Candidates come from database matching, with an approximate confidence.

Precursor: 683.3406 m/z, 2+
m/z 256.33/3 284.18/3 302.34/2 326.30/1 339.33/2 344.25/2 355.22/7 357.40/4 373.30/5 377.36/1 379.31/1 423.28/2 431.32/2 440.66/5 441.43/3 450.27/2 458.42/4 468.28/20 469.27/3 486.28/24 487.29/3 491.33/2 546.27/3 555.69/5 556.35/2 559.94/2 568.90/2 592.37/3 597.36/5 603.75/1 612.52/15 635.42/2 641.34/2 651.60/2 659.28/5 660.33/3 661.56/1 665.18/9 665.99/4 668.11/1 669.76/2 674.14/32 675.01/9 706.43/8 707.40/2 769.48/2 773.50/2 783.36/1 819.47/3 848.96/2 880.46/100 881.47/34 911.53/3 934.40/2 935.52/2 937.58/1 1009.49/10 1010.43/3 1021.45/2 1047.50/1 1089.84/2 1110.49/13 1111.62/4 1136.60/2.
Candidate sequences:
1. AAITEPSVM[+15.9949]MTAK	90%
2. AAITEPSVMM[+15.9949]TAK	10%
These differ only in where the modification sits.
Mods: oxidation on M9
Formula: C57H100N14O20S2
Calculated mass: 1364.6680 Da
Matched intensity: 68%
Peak identities (top candidate):
m/z 256.33/3 [b3+] 284.18/3 [unassigned] 302.34/2 [unassigned] 326.30/1 [unassigned] 339.33/2 [b4-H2O+] 344.25/2 [unassigned] 355.22/7 [unassigned] 357.40/4 [unassigned] 373.30/5 [unassigned] 377.36/1 [unassigned] 379.31/1 [unassigned] 423.28/2 [unassigned] 431.32/2 [unassigned] 440.66/5 [unassigned] 441.43/3 [unassigned] 450.27/2 [y4+] 458.42/4 [a5+] 468.28/20 [b5-H2O+] 469.27/3 [unassigned] 486.28/24 [b5+] 487.29/3 [b5+ isotope] 491.33/2 [unassigned] 546.27/3 [unassigned] 555.69/5 [unassigned] 556.35/2 [unassigned] 559.94/2 [unassigned] 568.90/2 [unassigned] 592.37/3 [unassigned] 597.36/5 [y5+] 603.75/1 [unassigned] 612.52/15 [y11++] 635.42/2 [unassigned] 641.34/2 [unassigned] 651.60/2 [unassigned] 659.28/5 [unassigned] 660.33/3 [unassigned] 661.56/1 [unassigned] 665.18/9 [unassigned] 665.99/4 [unassigned] 668.11/1 [unassigned] 669.76/2 [unassigned] 674.14/32 [p-H2O++] 675.01/9 [unassigned] 706.43/8 [unassigned] 707.40/2 [unassigned] 769.48/2 [b8+] 773.50/2 [unassigned] 783.36/1 [unassigned] 819.47/3 [unassigned] 848.96/2 [unassigned] 880.46/100 [y8+] 881.47/34 [y8+ isotope] 911.53/3 [unassigned] 934.40/2 [unassigned] 935.52/2 [unassigned] 937.58/1 [unassigned] 1009.49/10 [y9+] 1010.43/3 [y9+ isotope] 1021.45/2 [unassigned] 1047.50/1 [b10+] 1089.84/2 [unassigned] 1110.49/13 [y10+] 1111.62/4 [y10+ isotope] 1136.60/2 [unassigned].

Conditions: Species in the dataset: Bathymodiolus thermophilus and Bathymodiolus azoricus. Recorded for this sample: material: gill tissue. enzyme=trypsin. The fragment scans are low resolution (about ±0.5 m/z).